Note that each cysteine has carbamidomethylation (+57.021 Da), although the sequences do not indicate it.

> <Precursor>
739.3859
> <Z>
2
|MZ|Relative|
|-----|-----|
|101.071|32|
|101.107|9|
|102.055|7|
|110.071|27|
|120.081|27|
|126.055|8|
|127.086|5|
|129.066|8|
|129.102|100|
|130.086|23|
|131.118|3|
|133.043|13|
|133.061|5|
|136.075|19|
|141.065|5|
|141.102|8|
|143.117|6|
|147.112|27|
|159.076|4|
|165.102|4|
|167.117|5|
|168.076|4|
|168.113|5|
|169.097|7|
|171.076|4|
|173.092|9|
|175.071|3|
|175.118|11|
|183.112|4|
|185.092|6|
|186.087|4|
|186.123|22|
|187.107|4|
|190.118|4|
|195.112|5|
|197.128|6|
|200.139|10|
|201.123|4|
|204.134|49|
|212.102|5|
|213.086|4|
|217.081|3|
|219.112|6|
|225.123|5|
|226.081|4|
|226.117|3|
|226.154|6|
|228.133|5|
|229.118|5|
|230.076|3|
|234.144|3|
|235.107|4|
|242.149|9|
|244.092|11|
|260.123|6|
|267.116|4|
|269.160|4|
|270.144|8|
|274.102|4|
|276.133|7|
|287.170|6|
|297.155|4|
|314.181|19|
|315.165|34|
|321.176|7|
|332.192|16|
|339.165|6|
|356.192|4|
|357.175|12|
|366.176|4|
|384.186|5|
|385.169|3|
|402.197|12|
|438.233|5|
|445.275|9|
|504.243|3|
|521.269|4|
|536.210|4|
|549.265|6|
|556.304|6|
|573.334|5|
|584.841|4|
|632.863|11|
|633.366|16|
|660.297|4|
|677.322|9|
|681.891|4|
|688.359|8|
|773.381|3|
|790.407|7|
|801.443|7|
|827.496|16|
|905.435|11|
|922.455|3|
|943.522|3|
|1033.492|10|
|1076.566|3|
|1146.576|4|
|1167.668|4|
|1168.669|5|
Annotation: 147.112: y1 +K, 204.134: y2 +G, 332.192: y3 +Q, 445.275: y4 +L, 573.334: y5 +Q, 688.359: y6 +N(+0.98), 801.443: y7 +L, 1076.566: y9 +FQ, 186.123: b2 +KG, 287.170: b3 +T, 402.197: b4 +D, 549.265: b5 +F, 677.322: b6 +Q, 339.165: b6(2+), 790.407: b7 +L, 905.435: b8 +N(+0.98), 1033.492: b9 +Q, 1146.576: b10 +L, 129.102: y1-H2O, 130.086: y1-NH3, 187.107: y2-NH3, 314.181: y3-H2O, 315.165: y3-NH3, 556.304: y5-NH3, 168.113: b2-H2O, 169.097: b2-NH3, 269.160: b3-H2O, 270.144: b3-NH3, 384.186: b4-H2O, 385.169: b4-NH3, 660.297: b6-NH3, 773.381: b7-NH3, 101.107: a1, 521.269: a5, 274.102: int(GTD), 357.175: int(QLN(+0.98)), 504.243: int(DFQL), 101.071: Q immonium, 120.081: F immonium
Best match: KGTDFQLN(+0.98)QLQGK
Posterior probability: 99%
Runners-up: none
Modifications: deamidation on N8
Precursor mass error: -0.0 ppm
Share of listed intensity explained: 58%
Backbone bonds with an ion: 11 of 12
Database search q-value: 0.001
Precursor neutral mass: 1476.757 Da
Residues the ladder does not order: K1-G2

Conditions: Organism: Rattus norvegicus. The protease here was trypsin.